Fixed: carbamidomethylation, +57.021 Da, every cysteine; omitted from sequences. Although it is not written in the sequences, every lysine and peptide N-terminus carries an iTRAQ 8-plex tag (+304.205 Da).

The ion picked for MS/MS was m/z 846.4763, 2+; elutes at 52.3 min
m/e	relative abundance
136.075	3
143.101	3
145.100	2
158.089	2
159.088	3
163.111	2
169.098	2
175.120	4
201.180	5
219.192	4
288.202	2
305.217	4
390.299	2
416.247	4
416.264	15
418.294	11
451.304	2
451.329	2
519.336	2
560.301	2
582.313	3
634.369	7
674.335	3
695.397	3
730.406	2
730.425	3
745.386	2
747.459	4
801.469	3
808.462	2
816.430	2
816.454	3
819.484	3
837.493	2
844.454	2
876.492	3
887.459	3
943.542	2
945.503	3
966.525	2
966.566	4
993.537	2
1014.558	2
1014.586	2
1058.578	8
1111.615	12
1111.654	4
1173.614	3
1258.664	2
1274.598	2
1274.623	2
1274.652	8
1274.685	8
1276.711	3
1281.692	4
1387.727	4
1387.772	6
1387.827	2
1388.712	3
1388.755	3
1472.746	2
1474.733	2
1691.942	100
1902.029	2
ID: LTDLEATLDAGLR
Reliability: 0.99
Monoisotopic mass: 1690.9408 Da; Explained intensity: 56%; Bonds covered: 8 of 12; Precursor neutral mass: 1690.938 Da; Residues the ladder does not order: A6-D9, A10-G11
Ions assigned: 1691.94 (precursor+); 416.26 (y4+); 418.29 (b1+); 1058.58 (y10+); 1274.65 (y12+); 634.37 (b3+); 175.12 (y1+); 747.46 (b4+); 1173.61 (y11+); 816.45 (y8+); 1276.71 (b9+); 876.49 (b5+); 945.50 (y9+); 390.30 (a1+); 288.20 (y2+); 158.09 (y1-NH3+); 1258.66 (b9-H2O+); 519.34 (b2+)
Likely co-fragmented peptide: AALTSAFVTDFPAVNGLGVSAAR [z=3] - 819.48 (b6+); 1014.56 (y11+); 1111.62 (y12+); 1281.69 (b10+)

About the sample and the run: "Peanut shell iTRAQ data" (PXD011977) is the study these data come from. Sample origin: Arachis hypogaea. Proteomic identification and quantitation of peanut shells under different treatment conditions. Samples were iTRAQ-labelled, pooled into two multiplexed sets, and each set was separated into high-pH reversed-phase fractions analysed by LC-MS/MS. The digest was prepared with trypsin. Run on TripleTOF 5600.